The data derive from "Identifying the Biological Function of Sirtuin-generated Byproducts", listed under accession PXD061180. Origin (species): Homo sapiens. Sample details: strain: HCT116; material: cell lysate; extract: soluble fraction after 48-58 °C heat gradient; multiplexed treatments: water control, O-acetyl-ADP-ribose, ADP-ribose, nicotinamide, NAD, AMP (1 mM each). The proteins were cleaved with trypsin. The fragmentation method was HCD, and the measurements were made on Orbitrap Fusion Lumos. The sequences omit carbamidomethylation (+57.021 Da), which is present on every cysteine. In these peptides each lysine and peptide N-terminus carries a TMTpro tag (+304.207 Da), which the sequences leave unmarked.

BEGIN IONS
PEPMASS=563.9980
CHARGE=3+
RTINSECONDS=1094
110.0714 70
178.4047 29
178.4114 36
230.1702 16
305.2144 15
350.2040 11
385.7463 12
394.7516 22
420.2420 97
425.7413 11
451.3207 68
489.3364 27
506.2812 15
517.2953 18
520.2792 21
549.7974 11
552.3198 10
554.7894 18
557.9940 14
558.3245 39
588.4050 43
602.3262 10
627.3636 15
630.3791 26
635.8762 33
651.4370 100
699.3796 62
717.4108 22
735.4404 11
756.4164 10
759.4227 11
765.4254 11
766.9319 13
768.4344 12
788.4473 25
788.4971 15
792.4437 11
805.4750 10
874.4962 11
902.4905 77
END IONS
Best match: DPLSANHSLK [99%]
Mods: only the fixed ones
Elemental formula: C62[13C]14H126N16[15N]4O22
Mass error: +0.9 ppm
Protein match: Serine/threonine-protein kinase PAK 2 (PAK2, Q13177)
Location: 29-38
Protein's organism: Homo sapiens
Neutral mass: 1688.972 Da
Peak annotations:
  651.4370 y3
  420.2420 b1
  902.4905 b6
  110.0714 immonium H
  451.3207 y1
  558.3245 prec-NH3(3+)
  635.8762 y9(2+)
  630.3791 b3
  788.4473 b5
  394.7516 y4(2+)
  717.4108 b4
  520.2792 b7(2+)
  517.2953 b2
  554.7894 b8-H2O(2+)
  627.3636 y9-NH3(2+)
  788.4971 y4
  305.2144 cleaved tag
  557.9940 prec-H2O(3+)
  385.7463 y4-H2O(2+)
  874.4962 a6